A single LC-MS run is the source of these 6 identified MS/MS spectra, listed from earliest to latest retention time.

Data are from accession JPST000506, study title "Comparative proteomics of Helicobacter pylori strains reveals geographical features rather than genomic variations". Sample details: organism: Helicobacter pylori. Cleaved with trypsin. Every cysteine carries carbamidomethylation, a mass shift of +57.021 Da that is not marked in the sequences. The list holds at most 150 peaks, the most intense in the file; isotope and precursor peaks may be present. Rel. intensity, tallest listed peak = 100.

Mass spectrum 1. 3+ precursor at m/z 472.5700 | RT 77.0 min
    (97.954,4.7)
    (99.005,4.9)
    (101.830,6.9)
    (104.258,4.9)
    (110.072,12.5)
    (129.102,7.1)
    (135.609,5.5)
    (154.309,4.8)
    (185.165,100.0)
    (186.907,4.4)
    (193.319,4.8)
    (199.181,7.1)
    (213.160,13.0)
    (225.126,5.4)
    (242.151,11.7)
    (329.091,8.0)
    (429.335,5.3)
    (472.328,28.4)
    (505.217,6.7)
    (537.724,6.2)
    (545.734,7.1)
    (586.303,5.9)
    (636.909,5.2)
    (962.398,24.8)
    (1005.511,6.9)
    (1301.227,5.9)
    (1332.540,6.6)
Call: VIIQDNM(+15.99)HSNTK
Posterior probability: 0.90
Error: +0.5 ppm
What each peak is: 110.07 -> imm H, 129.10 -> y1-H2O, 185.17 -> a2, 213.16 -> b2, 242.15 -> internal IQ, 545.73 -> y9²⁺, 586.30 -> y5, 962.40 -> y8

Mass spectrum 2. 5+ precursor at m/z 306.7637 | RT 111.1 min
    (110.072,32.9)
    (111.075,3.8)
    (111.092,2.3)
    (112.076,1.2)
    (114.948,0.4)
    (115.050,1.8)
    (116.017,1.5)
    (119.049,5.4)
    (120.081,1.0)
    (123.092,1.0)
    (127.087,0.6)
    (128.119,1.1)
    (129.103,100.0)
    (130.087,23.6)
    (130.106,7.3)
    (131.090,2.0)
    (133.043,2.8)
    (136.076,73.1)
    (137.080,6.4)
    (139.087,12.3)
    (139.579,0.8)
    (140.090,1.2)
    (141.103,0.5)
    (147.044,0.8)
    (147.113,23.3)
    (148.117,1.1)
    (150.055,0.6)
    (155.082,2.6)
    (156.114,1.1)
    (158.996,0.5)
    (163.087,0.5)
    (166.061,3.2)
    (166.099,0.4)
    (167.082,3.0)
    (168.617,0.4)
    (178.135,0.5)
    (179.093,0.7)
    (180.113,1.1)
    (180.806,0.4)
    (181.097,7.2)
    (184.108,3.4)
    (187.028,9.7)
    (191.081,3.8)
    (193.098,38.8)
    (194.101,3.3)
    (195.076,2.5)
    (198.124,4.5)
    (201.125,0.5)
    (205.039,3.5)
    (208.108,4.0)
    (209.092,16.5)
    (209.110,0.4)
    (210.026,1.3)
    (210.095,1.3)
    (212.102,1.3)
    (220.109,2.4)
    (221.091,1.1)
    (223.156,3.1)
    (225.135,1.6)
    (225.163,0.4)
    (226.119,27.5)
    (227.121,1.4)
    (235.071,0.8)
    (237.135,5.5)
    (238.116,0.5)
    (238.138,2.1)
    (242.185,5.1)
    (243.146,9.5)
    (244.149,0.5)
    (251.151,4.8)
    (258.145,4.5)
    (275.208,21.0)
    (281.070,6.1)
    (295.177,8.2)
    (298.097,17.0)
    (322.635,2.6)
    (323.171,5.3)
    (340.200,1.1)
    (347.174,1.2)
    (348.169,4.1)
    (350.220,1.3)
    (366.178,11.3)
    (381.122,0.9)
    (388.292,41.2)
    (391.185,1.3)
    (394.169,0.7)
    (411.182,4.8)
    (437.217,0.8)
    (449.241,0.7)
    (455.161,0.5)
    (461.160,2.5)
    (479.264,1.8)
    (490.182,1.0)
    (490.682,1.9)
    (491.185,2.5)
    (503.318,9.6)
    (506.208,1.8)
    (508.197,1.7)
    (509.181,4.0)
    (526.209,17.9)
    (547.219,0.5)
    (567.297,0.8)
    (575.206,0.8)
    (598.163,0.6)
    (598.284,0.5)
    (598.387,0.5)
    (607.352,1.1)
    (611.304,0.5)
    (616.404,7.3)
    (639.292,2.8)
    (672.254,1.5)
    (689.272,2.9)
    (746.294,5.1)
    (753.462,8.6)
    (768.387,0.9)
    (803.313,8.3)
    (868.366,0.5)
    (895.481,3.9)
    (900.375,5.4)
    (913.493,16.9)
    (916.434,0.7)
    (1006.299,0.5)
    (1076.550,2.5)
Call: KNPGGYCHIDLKK
Posterior probability: 0.99
Error: +0.1 ppm
What each peak is: 110.07 -> imm H, 111.08 -> imm H 13C, 115.05 -> internal GG, 127.09 -> internal PG-CO, 129.10 -> y1-H2O, 130.09 -> y1-NH3, 130.11 -> y1-H2O 13C, 131.09 -> y1-NH3 13C, 133.04 -> imm C(cam), 136.08 -> imm Y, 137.08 -> imm Y 13C, 147.11 -> y1, 148.12 -> y1 13C, 155.08 -> internal PG, 184.11 -> internal NP-CO, 193.10 -> internal GY-CO, 194.10 -> internal GY-CO 13C, 212.10 -> internal NP, 221.09 -> internal GY, 223.16 -> internal HI-CO, 225.14 -> b2-H2O, 226.12 -> b2-NH3, 227.12 -> b2-NH3 13C, 242.19 -> internal LK, 243.15 -> b2, 244.15 -> b2 13C, 251.15 -> internal HI, 275.21 -> y2, 298.10 -> internal CH, 323.17 -> b3-NH3, 340.20 -> b3, 366.18 -> internal HID, 381.12 -> internal GYC, 388.29 -> y3, 411.18 -> internal CHI, 437.22 -> b5-NH3, 461.16 -> internal YCH, 479.26 -> internal HIDL, 503.32 -> y4, 526.21 -> internal CHID, 567.30 -> y9²⁺, 598.39 -> y5-H2O, 616.40 -> y5, 672.25 -> internal PGGYCH, 753.46 -> y6, 895.48 -> y7-H2O, 913.49 -> y7, 1076.55 -> y8

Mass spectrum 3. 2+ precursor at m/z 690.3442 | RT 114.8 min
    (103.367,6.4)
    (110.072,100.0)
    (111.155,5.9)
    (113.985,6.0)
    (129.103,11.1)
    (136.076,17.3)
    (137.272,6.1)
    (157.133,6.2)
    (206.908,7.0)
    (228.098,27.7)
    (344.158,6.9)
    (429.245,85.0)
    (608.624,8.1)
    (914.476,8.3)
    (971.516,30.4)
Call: STGYGEDLKPNAK
Posterior probability: 0.90
Error: +0.7 ppm
What each peak is: 129.10 -> y1-H2O, 136.08 -> imm Y, 228.10 -> b3-H2O, 429.25 -> y4, 914.48 -> y8, 971.52 -> y9

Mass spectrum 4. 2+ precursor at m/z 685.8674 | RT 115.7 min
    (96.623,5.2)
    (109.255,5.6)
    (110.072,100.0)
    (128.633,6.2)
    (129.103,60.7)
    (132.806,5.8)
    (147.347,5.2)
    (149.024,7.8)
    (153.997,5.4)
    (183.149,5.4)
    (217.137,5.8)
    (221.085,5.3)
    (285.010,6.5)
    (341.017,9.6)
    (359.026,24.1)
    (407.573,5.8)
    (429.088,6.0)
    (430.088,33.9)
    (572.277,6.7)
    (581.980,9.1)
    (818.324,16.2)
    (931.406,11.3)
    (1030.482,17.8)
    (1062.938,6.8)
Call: KVIVIMEHCNK
Posterior probability: 0.90
Error: -0.6 ppm; Protein's organism: Helicobacter pylori
What each peak is: 110.07 -> imm H, 129.10 -> y1-H2O, 572.28 -> y9²⁺, 818.32 -> y6, 931.41 -> y7, 1030.48 -> y8

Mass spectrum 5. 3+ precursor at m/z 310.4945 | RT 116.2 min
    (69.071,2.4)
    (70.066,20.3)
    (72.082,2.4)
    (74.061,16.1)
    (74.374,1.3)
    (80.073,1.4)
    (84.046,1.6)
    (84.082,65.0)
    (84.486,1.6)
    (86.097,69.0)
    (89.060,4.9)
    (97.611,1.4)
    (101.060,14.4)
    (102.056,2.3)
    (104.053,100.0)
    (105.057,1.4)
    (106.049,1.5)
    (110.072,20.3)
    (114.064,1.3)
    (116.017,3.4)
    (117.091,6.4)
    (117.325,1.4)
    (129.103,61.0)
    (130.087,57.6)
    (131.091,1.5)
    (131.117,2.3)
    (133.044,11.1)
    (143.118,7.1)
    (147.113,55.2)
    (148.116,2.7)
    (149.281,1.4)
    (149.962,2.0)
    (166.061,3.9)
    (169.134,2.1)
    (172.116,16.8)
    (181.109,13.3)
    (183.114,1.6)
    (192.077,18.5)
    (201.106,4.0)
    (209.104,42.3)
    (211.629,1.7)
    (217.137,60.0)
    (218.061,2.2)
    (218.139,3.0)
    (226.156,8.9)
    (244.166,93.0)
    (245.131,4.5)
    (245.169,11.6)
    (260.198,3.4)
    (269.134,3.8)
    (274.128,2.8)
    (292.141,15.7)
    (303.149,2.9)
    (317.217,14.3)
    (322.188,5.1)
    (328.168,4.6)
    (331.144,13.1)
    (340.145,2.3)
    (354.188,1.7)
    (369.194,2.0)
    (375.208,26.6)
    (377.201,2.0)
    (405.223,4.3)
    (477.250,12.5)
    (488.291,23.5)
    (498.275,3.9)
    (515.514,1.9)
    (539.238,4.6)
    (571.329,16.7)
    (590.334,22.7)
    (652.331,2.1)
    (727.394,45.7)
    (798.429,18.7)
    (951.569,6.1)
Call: MAHLCGIK
Posterior probability: 0.99
Error: -0.7 ppm
What each peak is: 74.06 -> y1²⁺, 84.08 -> imm K-NH3, 86.10 -> imm L/I, 104.05 -> imm M, 105.06 -> imm M 13C, 110.07 -> imm H, 129.10 -> y1-H2O, 130.09 -> y1-NH3, 131.09 -> y1-NH3 13C, 133.04 -> imm C(cam), 147.11 -> y1, 148.12 -> y1 13C, 181.11 -> internal AH-CO, 209.10 -> internal AH, 218.06 -> internal CG, 260.20 -> y2, 317.22 -> y3, 322.19 -> internal AHL, 331.14 -> internal LCG, 340.15 -> b3, 477.25 -> y4, 590.33 -> y5, 727.39 -> y6, 798.43 -> y7

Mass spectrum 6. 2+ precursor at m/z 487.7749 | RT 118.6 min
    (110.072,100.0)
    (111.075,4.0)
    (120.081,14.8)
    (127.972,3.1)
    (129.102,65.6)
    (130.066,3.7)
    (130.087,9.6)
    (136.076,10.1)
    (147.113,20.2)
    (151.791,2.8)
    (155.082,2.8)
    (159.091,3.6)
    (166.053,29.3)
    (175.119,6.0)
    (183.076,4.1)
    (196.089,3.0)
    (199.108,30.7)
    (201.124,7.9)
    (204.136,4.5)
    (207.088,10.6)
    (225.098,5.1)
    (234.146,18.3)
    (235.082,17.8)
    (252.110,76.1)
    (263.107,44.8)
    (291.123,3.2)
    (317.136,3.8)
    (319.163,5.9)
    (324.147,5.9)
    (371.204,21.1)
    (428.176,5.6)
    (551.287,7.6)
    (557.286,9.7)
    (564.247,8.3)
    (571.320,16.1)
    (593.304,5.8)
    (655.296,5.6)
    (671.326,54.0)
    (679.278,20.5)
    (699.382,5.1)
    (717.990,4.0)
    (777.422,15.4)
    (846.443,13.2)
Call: KFQPLGER
Posterior probability: 0.90
Error: +0.8 ppm; Protein's organism: Helicobacter pylori
What each peak is: 120.08 -> imm F, 175.12 -> y1, 571.32 -> y5, 699.38 -> y6, 846.44 -> y7